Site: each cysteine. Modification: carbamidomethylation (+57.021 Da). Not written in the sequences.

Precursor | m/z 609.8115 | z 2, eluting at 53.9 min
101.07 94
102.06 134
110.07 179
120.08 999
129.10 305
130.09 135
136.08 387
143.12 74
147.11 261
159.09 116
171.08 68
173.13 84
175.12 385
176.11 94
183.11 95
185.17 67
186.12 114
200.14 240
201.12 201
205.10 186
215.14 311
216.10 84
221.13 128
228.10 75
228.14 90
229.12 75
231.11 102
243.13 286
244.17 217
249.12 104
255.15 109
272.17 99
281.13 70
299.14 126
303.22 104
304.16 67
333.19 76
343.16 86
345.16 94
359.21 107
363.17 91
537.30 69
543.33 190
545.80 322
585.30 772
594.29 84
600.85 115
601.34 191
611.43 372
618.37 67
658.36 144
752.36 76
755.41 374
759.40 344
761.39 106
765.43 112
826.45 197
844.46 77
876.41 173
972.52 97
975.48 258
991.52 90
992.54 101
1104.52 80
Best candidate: FGSTAGIPESPR
Chance of being right: 99%
Mods: none
Elemental formula: C53H83N15O18
Calculated mass: 1217.6041 Da
Precursor error: +3.6 ppm
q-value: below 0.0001
From protein: Pyrimidine-specific carbamoyl phosphate synthase-aspartate carbamoyl transferase (URA2, A0A1D8PTD1)
Residues: 1838-1849
Organism: Candida albicans
Observed mass: 1217.608 Da
Order not shown by the fragments: F1-G2, S3-T4, G6-I7, P8-E9
Interpreted peaks: 102.06 imm(E), 120.08 imm(F), 175.12 y1, 205.10 b2, 255.15 y2-NH3, 272.17 y2, 359.21 y3, 585.30 y5, 755.41 y7, 826.45 y8

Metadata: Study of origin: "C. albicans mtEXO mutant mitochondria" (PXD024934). The sample originates from Candida albicans. The study examines how loss of the main mitochondrial RNA-degrading complex (mtEXO) changes the mitochondrial proteome of Candida albicans. Proteins from mitochondria isolated from mutant and control strains were compared by LC-MS/MS. Conditions of this sample: material: isolated mitochondria; extract: FASP trypsin digest. Proteolysis was carried out with trypsin. Fragmentation by HCD; spectra measured on LTQ Orbitrap Elite.